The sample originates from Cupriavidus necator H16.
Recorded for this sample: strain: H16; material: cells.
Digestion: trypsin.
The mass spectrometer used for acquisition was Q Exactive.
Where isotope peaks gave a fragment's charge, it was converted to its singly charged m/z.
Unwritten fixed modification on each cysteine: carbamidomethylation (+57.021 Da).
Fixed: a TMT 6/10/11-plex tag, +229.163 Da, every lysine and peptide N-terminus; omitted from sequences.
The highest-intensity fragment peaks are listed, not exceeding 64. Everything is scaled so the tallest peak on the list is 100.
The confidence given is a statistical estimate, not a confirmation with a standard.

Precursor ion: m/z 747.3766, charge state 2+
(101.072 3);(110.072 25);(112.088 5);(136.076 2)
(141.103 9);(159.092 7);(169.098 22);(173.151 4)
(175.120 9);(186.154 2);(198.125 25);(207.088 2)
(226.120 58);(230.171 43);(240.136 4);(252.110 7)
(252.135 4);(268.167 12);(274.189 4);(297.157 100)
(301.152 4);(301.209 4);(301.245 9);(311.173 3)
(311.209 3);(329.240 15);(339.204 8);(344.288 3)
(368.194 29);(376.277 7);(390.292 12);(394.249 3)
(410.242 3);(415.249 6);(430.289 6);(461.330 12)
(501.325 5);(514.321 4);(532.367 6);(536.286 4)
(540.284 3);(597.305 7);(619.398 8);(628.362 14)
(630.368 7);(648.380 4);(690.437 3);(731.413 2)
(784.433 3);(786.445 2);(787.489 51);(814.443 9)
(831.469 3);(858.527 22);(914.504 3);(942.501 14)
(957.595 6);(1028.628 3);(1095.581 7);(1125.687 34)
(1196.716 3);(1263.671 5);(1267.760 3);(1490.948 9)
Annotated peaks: 230.171 -> intact tag | 110.072 -> immonium H | 628.362 -> b4 | 942.501 -> b6 | 814.443 -> b5 | 159.092 -> immonium W | 597.305 -> b8^2+ | 415.249 -> b2 | 514.321 -> b3 | 301.209 -> b1 | 301.152 -> y3 | 101.072 -> immonium Q | 540.284 -> b7^2+ | 914.504 -> a6 | 786.445 -> a5
First choice: ANVNWQHNPAN
Confidence: 80%
Next best: nothing close
Observed mass: 1492.739 Da